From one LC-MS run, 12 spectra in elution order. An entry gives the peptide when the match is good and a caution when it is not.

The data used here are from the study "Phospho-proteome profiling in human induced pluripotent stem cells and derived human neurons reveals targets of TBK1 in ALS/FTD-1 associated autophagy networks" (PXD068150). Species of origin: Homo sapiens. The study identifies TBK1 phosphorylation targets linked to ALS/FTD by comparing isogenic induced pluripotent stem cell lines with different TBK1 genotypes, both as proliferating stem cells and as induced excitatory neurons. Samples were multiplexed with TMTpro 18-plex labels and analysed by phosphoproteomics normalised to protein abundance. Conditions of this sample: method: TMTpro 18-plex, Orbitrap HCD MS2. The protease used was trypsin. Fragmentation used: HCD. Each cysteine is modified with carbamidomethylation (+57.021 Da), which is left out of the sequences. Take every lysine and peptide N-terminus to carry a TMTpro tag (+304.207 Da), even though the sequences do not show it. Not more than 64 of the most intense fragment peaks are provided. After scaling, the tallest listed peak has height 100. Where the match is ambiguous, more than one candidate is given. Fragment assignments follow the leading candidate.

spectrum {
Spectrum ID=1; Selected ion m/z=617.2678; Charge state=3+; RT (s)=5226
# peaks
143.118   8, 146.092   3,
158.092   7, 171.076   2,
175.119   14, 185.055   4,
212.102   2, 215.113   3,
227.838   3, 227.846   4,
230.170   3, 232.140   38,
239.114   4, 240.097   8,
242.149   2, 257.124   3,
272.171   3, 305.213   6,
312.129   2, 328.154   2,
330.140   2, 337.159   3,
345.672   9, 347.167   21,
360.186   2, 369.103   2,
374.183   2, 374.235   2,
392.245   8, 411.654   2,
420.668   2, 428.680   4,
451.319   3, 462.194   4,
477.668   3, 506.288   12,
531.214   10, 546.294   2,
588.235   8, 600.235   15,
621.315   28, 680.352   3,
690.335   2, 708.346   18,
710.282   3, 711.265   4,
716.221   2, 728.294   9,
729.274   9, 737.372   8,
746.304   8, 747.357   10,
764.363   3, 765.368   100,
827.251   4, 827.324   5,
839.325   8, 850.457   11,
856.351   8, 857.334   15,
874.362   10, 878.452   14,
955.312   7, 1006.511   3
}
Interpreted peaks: y1 = 175.119 | y2 = 232.140 | y3 = 347.167 | y4 = 462.194 | y6 = 716.221 | b1 = 392.245 | b2 = 506.288 | b3 = 621.315 | b4 = 708.346 | b5 = 765.368 | b6 = 878.452 | b7 = 1006.511 | y1-NH3 = 158.092 | y2-NH3 = 215.113 | y3-NH3 = 330.140 | y5-H3PO4 = 531.214 | y7-H3PO4 = 746.304 | y7-NH3 = 827.251 | y8-H3PO4 = 874.362 | y8-NH3 = 955.312 | y8-H2O 2+ = 477.668 | b4-H2O = 690.335 | b5-H2O = 747.357 | a4 = 680.352 | a5 = 737.372 | a6 = 850.457 | internal IQ = 242.149 | internal QQ = 257.124 | tag ion = 305.213
What it could be:
  SNDSGIQQSS[Phospho]DDGR, 80%
  SNDSGIQQS[Phospho]SDDGR, 20%
Positional isomers that this scan does not fully resolve.
Species: Homo sapiens

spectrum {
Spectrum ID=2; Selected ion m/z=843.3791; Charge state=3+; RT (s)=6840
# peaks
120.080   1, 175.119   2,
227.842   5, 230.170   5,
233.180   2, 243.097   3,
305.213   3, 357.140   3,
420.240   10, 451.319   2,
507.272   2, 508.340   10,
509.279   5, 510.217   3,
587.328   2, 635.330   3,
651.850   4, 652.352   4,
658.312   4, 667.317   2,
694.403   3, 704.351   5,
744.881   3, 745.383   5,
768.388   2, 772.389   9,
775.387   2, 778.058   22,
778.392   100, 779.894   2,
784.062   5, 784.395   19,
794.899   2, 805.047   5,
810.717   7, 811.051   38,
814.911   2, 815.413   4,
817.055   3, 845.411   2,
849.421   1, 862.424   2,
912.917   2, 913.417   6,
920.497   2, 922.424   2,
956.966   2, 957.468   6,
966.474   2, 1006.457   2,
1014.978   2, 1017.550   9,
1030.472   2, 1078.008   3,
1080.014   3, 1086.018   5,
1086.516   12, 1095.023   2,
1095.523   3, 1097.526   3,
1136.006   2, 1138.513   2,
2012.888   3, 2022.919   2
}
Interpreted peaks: y1 = 451.319 | y2 = 508.340 | y4 = 694.403 | y6 = 920.497 | y7 = 1017.550 | y7 2+ = 509.279 | y8 2+ = 587.328 | y9 2+ = 651.850 | y11 2+ = 744.881 | b1 = 420.240 | b2 = 507.272 | b3 = 635.330 | y13-H3PO4 2+ = 814.911 | b4-H3PO4 = 704.351 | b5-H3PO4 = 775.387 | precursor-H3PO4 3+ = 810.717 | tag ion = 305.213 | y9 2+ M+1 = 652.352 | y11 2+ M+1 = 745.383 | y13-H3PO4 2+ M+1 = 815.413
What it could be:
  DSQS[Phospho]AS[Phospho]GEERPPEADGK, 99%
PTMs: phosphorylation on S4 and phosphorylation on S6; Chemical formula: C85[13C]14H162N24[15N]4O44P2; Intensity explained: 22%; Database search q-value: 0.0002; Species: Homo sapiens; Stretches of unproven order: S4-S6, G7-E8, P12-E13, A14-D15

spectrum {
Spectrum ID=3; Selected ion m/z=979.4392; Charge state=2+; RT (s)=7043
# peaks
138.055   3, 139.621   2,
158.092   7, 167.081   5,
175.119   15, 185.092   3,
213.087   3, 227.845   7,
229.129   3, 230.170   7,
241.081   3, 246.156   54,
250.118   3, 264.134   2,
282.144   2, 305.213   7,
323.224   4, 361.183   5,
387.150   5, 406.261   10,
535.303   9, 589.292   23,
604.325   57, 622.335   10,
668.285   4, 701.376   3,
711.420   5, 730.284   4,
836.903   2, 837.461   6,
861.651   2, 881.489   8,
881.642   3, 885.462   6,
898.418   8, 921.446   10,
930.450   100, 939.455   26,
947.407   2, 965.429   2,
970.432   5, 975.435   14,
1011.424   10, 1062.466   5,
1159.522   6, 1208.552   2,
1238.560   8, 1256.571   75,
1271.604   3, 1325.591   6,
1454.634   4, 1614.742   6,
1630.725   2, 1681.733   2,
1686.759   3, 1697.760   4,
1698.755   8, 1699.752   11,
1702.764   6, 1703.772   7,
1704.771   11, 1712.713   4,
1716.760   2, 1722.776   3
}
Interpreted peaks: y1 = 175.119 | y2 = 246.156 | y3 = 361.183 | y5 = 589.292 | y9 = 975.435 | y10 = 1062.466 | y11 = 1159.522 | y12 = 1256.571 | b1 = 406.261 | b2 = 535.303 | b13 = 1712.713 | y1-NH3 = 158.092 | y2-NH3 = 229.129 | y12-H2O = 1238.560 | y13-H3PO4 = 1325.591 | y14-H3PO4 = 1454.634 | b3-H3PO4 = 604.325 | b4-H3PO4 = 701.376 | b6-H3PO4 = 885.462 | b6-H2O = 965.429 | b10-H3PO4 = 1271.604 | b13-H3PO4 = 1614.742 | precursor-H3PO4 2+ = 930.450 | precursor-H2O 2+ = 970.432 | internal PS-H2O = 167.081 | internal PS = 185.092 | internal PPS-H2O = 264.134 | internal PPS = 282.144 | internal PSSD = 387.150 | tag ion = 305.213
What it could be:
  TES[Phospho]PPSPSSDVEDAR, 99%
PTMs: phosphorylation on S3; Chemical formula: C71[13C]7H126N19[15N]2O35P; Intensity explained: 70%; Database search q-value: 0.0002; Species: Homo sapiens; Stretches of unproven order: P7-D10, V11-E12

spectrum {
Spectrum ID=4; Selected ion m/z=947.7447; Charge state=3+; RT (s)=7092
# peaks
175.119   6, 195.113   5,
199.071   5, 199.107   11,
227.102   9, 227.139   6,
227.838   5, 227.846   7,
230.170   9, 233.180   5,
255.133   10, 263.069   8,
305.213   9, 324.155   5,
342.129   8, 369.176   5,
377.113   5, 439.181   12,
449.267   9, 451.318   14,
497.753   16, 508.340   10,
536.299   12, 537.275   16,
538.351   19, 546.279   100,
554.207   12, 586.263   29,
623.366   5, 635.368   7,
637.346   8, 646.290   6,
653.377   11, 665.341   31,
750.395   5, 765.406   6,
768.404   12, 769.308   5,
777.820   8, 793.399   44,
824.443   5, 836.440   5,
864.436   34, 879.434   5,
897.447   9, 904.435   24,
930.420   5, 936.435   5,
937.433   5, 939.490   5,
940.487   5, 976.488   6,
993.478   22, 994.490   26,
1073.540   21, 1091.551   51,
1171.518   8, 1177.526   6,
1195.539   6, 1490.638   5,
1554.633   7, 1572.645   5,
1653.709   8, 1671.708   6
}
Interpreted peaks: y1 = 451.318 | y2 = 538.351 | y3 = 653.377 | y4 = 768.404 | y5 = 897.447 | y6 = 994.490 | y6 2+ = 497.753 | y7 = 1091.551 | y7 2+ = 546.279 | b2 = 449.267 | b3 = 536.299 | b4 = 665.341 | b5 = 793.399 | b6 = 864.436 | b7 = 993.478 | y3-H2O = 635.368 | y4-H2O = 750.395 | y5-H2O = 879.434 | y6-H2O = 976.488 | y7-H2O = 1073.540 | y7-H2O 2+ = 537.275 | b9-H3PO4 = 1177.526 | a4 = 637.346 | a5 = 765.406 | a6 = 836.440 | internal PP = 195.113 | internal PE-CO = 199.107 | internal PE = 227.102 | internal M[Oxidation]D = 263.069 | internal PPE = 324.155 | internal PED = 342.129 | internal DNM[Oxidation] = 377.113 | internal PPED = 439.181 | internal PPEDD = 554.207 | tag ion = 305.213
What it could be:
  GSSEQAES[Phospho]DNM[Oxidation]DVPPEDDSK, 99%
PTMs: phosphorylation on S8 and oxidation on M11; Chemical formula: C99[13C]14H180N25[15N]4O51PS; Intensity explained: 72%; Species: Homo sapiens; Stretches of unproven order: G1-S2, S8-V13

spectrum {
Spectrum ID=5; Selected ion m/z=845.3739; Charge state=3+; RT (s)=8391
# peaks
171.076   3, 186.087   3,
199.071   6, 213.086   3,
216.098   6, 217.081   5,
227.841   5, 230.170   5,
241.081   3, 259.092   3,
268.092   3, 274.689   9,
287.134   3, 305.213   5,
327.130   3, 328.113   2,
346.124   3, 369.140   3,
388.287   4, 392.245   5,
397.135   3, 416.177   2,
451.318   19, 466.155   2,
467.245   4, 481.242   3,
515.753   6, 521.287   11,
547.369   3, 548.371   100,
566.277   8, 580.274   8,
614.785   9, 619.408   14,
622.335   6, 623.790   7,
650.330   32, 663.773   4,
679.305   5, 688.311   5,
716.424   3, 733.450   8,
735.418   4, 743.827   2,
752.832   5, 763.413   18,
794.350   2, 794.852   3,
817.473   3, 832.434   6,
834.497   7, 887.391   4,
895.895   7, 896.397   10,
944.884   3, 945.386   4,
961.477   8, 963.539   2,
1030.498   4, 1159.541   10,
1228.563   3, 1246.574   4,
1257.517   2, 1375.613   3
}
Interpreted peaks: y1 = 451.318 | y2 = 548.371 | y2 2+ = 274.689 | y3 = 619.408 | y4 = 733.450 | y5 = 834.497 | y6 = 963.539 | b1 = 392.245 | b2 = 521.287 | b3 = 650.330 | b4 = 763.413 | y4-NH3 = 716.424 | y5-NH3 = 817.473 | b5-H3PO4 = 832.434 | b6-H3PO4 = 961.477 | b8-H3PO4 = 1257.517 | a3 = 622.335 | a4 = 735.418 | internal NA = 186.087 | internal ES-H2O = 199.071 | internal TN = 216.098 | internal ES = 217.081 | internal EE-H2O = 241.081 | internal EE = 259.092 | internal TNA = 287.134 | internal ESE-H2O = 328.113 | internal ESE = 346.124 | internal ETNA = 416.177 | tag ion = 305.213
What it could be:
  SEEIS[Phospho]ES[Phospho]ESEETNAPK, 75%
  SEEIS[Phospho]ESES[Phospho]EETNAPK, 20%
Positional isomers that this scan does not fully resolve.
Species: Homo sapiens

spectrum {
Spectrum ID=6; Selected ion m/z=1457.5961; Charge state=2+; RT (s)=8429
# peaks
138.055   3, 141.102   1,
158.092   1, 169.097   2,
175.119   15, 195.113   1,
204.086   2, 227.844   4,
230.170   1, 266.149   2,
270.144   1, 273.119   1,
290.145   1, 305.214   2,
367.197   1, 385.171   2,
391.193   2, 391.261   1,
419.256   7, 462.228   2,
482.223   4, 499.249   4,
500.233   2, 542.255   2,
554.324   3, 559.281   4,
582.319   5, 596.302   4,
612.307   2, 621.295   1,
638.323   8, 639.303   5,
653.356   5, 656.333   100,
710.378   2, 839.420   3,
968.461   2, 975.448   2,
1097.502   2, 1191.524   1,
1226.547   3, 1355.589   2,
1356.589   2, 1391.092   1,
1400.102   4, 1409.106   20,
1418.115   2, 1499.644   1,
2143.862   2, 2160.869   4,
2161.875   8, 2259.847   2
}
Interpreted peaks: y1 = 175.119 | y2 = 290.145 | y3 = 391.193 | y4 = 462.228 | y5 = 559.281 | y6 = 656.333 | y9 = 975.448 | y11 = 1191.524 | b1 = 419.256 | b2 = 582.319 | b3 = 653.356 | b4 = 710.378 | b5 = 839.420 | b6 = 968.461 | b7 = 1097.502 | b8 = 1226.547 | b9 = 1355.589 | b11 = 1499.644 | y1-NH3 = 158.092 | y2-NH3 = 273.119 | y5-NH3 = 542.255 | y6-H2O = 638.323 | y6-NH3 = 639.303 | b18-H3PO4 = 2160.869 | a1 = 391.261 | a2 = 554.324 | internal PA-CO = 141.102 | internal PA = 169.097 | internal PP = 195.113 | internal PPA = 266.149 | internal PAT = 270.144 | internal PPAT = 367.197 | internal PATD = 385.171 | internal PPATD = 482.223 | tag ion = 305.214 | b9 M+1 = 1356.589 | b18-H3PO4 M+1 = 2161.875
What it could be:
  NYAGEEEEEGSGS[Phospho]SEGFDPPATDR, 85%
  NYAGEEEEEGS[Phospho]GSSEGFDPPATDR, 5%
Positional isomers that this scan does not fully resolve.
PTMs: phosphorylation on S13; Chemical formula: C111[13C]7H174N29[15N]2O53P; Intensity explained: 80%; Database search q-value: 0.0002; Species: Homo sapiens; Stretches of unproven order: G10-S11, G12-S13, S14-E15, G16-D18

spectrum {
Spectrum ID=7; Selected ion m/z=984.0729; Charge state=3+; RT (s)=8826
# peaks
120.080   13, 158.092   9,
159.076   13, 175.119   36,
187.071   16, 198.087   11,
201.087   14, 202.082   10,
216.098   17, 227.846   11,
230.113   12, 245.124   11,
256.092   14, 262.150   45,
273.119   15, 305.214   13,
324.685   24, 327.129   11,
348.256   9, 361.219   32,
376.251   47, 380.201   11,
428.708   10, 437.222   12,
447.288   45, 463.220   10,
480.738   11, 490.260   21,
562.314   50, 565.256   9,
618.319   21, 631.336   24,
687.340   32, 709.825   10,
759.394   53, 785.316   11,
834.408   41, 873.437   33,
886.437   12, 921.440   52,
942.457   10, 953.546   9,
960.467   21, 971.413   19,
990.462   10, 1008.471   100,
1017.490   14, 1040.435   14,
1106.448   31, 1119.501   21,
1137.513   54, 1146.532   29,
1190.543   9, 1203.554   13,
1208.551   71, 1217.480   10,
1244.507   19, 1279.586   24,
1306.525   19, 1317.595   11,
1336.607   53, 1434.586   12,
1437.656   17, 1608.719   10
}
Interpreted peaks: y1 = 175.119 | y2 = 262.150 | y3 = 361.219 | y4 = 490.260 | y5 = 618.319 | y6 = 785.316 | y9 = 1106.448 | y11 = 1306.525 | y13 = 1434.586 | b1 = 376.251 | b2 = 447.288 | b3 = 562.314 | b6 = 971.413 | b9 = 1244.507 | y1-NH3 = 158.092 | y2-NH3 = 245.124 | y6-H3PO4 = 687.340 | y7-H3PO4 = 834.408 | y8-H3PO4 = 921.440 | y9-H3PO4 = 1008.471 | y10-H3PO4 = 1137.513 | y10-H2O = 1217.480 | y11-H3PO4 = 1208.551 | y12-H3PO4 = 1279.586 | y13-H3PO4 = 1336.607 | y14-H3PO4 = 1437.656 | y16-H3PO4 = 1608.719 | b4-H3PO4 = 631.336 | b5-H3PO4 = 759.394 | b6-H3PO4 = 873.437 | b7-H3PO4 = 960.467 | b7-H2O = 1040.435 | b8-H3PO4 = 1017.490 | b9-H3PO4 = 1146.532 | b10-H3PO4 = 1203.554 | b11-H3PO4 = 1317.595 | a1 = 348.256 | internal TG = 159.076 | internal AD = 187.071 | internal NT-H2O = 198.087 | internal AE = 201.087 | internal NS = 202.082 | internal NT = 216.098 | internal TGA = 230.113 | internal GNT = 273.119 | Imm-F = 120.080 | tag ion = 305.214
What it could be:
  AADS[Phospho]QNSGEGNTGAAESSFS[Phospho]QEVSR, 99%
PTMs: phosphorylation on S4 and phosphorylation on S20; Chemical formula: C105[13C]7H179N33[15N]2O54P2; Intensity explained: 86%; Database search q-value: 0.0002; Species: Homo sapiens; Stretches of unproven order: S4-N6, S7-E9, G10-T12, G13-A14, A15-E16, S17-F19

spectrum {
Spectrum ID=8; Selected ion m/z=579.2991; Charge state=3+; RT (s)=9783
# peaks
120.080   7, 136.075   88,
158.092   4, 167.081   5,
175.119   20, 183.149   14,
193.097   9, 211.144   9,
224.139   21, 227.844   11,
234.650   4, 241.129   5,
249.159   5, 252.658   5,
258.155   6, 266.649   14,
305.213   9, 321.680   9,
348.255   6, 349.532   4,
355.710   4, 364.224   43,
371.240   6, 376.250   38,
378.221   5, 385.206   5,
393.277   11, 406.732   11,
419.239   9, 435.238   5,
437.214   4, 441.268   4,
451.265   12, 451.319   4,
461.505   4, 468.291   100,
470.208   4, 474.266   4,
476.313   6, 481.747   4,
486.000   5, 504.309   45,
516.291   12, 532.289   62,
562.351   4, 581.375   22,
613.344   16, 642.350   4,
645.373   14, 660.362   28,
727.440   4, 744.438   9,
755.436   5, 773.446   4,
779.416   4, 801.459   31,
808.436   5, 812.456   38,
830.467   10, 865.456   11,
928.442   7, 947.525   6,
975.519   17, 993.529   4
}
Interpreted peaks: y1 = 175.119 | y3 = 435.238 | y4 = 532.289 | y4 2+ = 266.649 | y5 = 645.373 | y6 = 808.436 | y7 = 865.456 | b1 = 376.250 | b2 = 504.309 | b6 = 928.442 | y1-NH3 = 158.092 | y2-CH4SO = 258.155 | y3-CH4SO = 371.240 | y4-CH4SO = 468.291 | y4-CH4SO 2+ = 234.650 | y5-CH4SO = 581.375 | y6-CH4SO = 744.438 | y7-CH4SO = 801.459 | b4-H3PO4 = 660.362 | b5-H3PO4 = 773.446 | b6-H3PO4 = 830.467 | b7-H3PO4 = 993.529 | a1 = 348.255 | a2 = 476.313 | internal IP-CO = 183.149 | internal IP = 211.144 | Imm-Y = 136.075 | tag ion = 305.213
What it could be:
  AQSS[Phospho]LGYIPLM[Oxidation]R, 55%
  AQS[Phospho]SLGYIPLM[Oxidation]R, 40%
Positional isomers that this scan does not fully resolve.
Species: Homo sapiens

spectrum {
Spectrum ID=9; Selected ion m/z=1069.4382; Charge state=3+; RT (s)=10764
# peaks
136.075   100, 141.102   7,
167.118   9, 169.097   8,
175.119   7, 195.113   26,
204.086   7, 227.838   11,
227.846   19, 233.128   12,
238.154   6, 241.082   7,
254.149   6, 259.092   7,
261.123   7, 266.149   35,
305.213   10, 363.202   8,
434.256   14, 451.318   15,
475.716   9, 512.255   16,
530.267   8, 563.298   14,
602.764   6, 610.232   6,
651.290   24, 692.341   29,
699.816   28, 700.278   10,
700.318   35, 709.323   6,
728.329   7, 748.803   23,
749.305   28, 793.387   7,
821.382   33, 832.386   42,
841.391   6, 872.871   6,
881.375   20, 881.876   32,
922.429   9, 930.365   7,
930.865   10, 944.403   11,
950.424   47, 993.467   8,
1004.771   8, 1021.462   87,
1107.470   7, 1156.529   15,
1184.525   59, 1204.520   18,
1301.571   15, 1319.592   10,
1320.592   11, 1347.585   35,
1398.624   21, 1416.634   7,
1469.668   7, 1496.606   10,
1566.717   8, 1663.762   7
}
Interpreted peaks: y1 = 175.119 | y16 2+ = 930.365 | b1 = 434.256 | b2 = 563.298 | b3 = 692.341 | b4 = 821.382 | b5 = 950.424 | b6 = 1021.462 | b7 = 1184.525 | b8 = 1347.585 | y5-H3PO4 = 530.267 | y5-H2O = 610.232 | y12-H3PO4 2+ = 700.278 | y13-H3PO4 = 1496.606 | y13-H3PO4 2+ = 748.803 | y16-H3PO4 2+ = 881.375 | a4 = 793.387 | a5 = 922.429 | a6 = 993.467 | a7 = 1156.529 | a8 = 1319.592 | internal PA-CO = 141.102 | internal PP-CO = 167.118 | internal PA = 169.097 | internal PP = 195.113 | internal YP-CO = 233.128 | internal EE-H2O = 241.082 | internal EE = 259.092 | internal YP = 261.123 | internal PPA = 266.149 | internal PPAP = 363.202 | Imm-Y = 136.075 | tag ion = 305.213 | y13-H3PO4 2+ M+1 = 749.305 | y16-H3PO4 2+ M+1 = 881.876 | y16 2+ M+1 = 930.865 | a8 M+1 = 1320.592
What it could be:
  EEEEEAYYPPAPPPY[Phospho]SETDS[Phospho]QASR, 15%
  EEEEEAYYPPAPPPYS[Phospho]ETDS[Phospho]QASR, 15%
  EEEEEAYYPPAPPPYSET[Phospho]DS[Phospho]QASR, 15%
  EEEEEAYYPPAPPPYS[Phospho]ETDSQAS[Phospho]R, 15%
Positional isomers that this scan does not fully resolve.

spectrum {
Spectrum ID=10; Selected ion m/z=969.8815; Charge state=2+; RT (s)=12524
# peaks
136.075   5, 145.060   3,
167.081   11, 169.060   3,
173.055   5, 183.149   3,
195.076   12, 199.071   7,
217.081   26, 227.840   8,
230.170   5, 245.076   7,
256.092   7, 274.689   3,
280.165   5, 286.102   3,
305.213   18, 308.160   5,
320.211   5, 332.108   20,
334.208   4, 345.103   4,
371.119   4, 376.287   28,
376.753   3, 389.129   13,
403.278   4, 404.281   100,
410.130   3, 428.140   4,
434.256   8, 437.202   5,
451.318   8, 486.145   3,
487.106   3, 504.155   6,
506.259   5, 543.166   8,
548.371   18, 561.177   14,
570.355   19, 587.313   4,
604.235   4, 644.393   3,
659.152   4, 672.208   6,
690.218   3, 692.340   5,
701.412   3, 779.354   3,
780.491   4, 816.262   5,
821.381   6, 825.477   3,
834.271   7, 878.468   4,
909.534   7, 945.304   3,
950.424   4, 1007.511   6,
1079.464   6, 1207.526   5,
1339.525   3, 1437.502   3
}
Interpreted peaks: y4 = 487.106 | y6 = 659.152 | b1 = 404.281 | b5 = 878.468 | b6 = 1007.511 | y2-H3PO4 = 217.081 | y3-H3PO4 = 332.108 | y4-H3PO4 = 389.129 | y5-H3PO4 = 504.155 | y6-H3PO4 = 561.177 | y7-H3PO4 = 690.218 | y9-H3PO4 = 834.271 | y14-H3PO4 = 1437.502 | b3-H3PO4 = 570.355 | b5-H3PO4 = 780.491 | b6-H3PO4 = 909.534 | a1 = 376.287 | internal GS = 145.060 | internal GD = 173.055 | internal GDGD = 345.103 | internal PS[Phospho]PLE = 604.235 | tag ion = 305.213
What it could be:
  VPS[Phospho]PLEGSEGDGDT[Phospho]D, 99%
PTMs: phosphorylation on S3 and phosphorylation on T14; Chemical formula: C67[13C]7H118N16[15N]2O38P2; Intensity explained: 58%; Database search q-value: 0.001; Species: Homo sapiens; Stretches of unproven order: P2-L5, G7-E9, G10-D11, G12-D15

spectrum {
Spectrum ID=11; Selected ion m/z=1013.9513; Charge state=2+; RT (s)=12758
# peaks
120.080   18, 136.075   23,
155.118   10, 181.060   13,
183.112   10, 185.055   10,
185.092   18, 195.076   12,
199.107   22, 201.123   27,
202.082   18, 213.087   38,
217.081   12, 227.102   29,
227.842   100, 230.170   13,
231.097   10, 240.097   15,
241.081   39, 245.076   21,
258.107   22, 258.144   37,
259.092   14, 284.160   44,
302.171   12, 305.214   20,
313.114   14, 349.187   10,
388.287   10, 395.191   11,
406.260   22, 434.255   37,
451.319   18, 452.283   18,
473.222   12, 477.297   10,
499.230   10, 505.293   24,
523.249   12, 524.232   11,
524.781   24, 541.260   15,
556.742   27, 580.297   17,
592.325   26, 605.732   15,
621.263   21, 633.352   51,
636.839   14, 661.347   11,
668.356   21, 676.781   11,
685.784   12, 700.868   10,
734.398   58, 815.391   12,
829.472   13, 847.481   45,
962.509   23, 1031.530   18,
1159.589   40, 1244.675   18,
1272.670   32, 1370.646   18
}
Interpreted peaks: b1 = 434.255 | b2 = 505.293 | b3 = 633.352 | b4 = 734.398 | b5 = 847.481 | b6 = 962.509 | b9 = 1370.646 | y2-H3PO4 = 201.123 | y3-H3PO4 = 302.171 | b5-H2O = 829.472 | b7-H3PO4 = 1031.530 | b8-H3PO4 = 1159.589 | b9-H3PO4 = 1272.670 | a1 = 406.260 | a2 = 477.297 | tag ion = 305.214
What it could be:
  EAQTLDS[Phospho]QIQETS[Phospho]I, 75%
  EAQTLDS[Phospho]QIQET[Phospho]SI, 25%
Positional isomers that this scan does not fully resolve.
Species: Homo sapiens

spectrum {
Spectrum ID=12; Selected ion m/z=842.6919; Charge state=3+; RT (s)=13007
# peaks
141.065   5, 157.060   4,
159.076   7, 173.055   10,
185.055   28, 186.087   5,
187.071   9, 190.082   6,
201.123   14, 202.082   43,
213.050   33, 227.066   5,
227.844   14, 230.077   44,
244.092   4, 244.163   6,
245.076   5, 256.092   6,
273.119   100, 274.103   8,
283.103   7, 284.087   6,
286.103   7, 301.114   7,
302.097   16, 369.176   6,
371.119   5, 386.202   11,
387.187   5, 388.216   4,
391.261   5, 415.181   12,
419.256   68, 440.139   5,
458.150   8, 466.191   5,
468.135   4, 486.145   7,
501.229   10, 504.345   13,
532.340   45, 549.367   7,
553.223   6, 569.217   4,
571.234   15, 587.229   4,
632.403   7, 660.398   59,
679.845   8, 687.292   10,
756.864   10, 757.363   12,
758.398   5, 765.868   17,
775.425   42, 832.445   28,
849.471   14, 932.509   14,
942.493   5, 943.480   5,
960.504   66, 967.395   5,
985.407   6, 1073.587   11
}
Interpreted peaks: b1 = 419.256 | b2 = 532.340 | b3 = 660.398 | b4 = 775.425 | b5 = 832.445 | b6 = 960.504 | b7 = 1073.587 | y2-H3PO4 = 202.082 | y3-H3PO4 = 273.119 | y4-H3PO4 = 386.202 | y5-H3PO4 = 501.229 | y7-H3PO4 = 687.292 | b4-NH3 = 758.398 | b6-H2O = 942.493 | b6-NH3 = 943.480 | a1 = 391.261 | a2 = 504.345 | a3 = 632.403 | a6 = 932.509 | internal TG-H2O = 141.065 | internal TG = 159.076 | internal DG = 173.055 | internal GQ = 186.087 | internal GE = 187.071 | internal ED-H2O = 227.066 | internal QD = 244.092 | internal ED = 245.076 | internal DTG-H2O = 256.092 | internal DTG = 274.103 | internal GED-H2O = 284.087 | internal QDG = 301.114 | internal GED = 302.097 | internal TGDL = 387.187 | internal DLGE = 415.181
What it could be:
  NLQDGQIS[Phospho]DTGDLGEDIAS[Phospho]N, 80%
  NLQDGQISDT[Phospho]GDLGEDIAS[Phospho]N, 15%
Positional isomers that this scan does not fully resolve.
Species: Homo sapiens